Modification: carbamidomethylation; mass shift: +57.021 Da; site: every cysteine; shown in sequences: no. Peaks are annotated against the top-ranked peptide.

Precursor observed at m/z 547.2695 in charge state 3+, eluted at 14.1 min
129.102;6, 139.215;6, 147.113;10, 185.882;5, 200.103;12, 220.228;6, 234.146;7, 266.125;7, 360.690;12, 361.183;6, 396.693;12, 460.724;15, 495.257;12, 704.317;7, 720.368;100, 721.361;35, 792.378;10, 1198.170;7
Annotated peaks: 720.368 is y6; 460.724 is b9++; 200.103 is b2; 396.693 is b8++; 360.690 is y6++; 495.257 is y4; 792.378 is b8; 147.113 is y1; 704.317 is b7-NH3; 234.146 is y2; 266.125 is HQ internal; 129.102 is y1-H2O
Peptide matches:
1) AQAHQANAQPQFNSK (strong)
Modified residues: none
Elemental formula: C69H106N24O23
Theoretical neutral mass: 1638.7863 Da
Precursor error: +0.2 ppm
Explained intensity: 76%
Bonds covered: 6 of 14
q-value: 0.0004
Source protein: Endoplasmin homolog (grp94, Q9NKX1)
Protein's organism: Dictyostelium discoideum
Measured neutral mass: 1638.787 Da
Order taken from the database: A1-Q2, A3-A8, P10-Q11, F12-N13

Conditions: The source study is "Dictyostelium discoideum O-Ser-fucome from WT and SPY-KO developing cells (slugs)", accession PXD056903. Organism of origin: Dictyostelium discoideum. The sample: strain: AX3; genotype: wild type; treatment: immunoprecipitation with anti-O-Ser-fucose antibody; extract: anti-FOS immunoprecipitate. Proteolysis was carried out with trypsin. Instrument: Q Exactive Plus, HCD.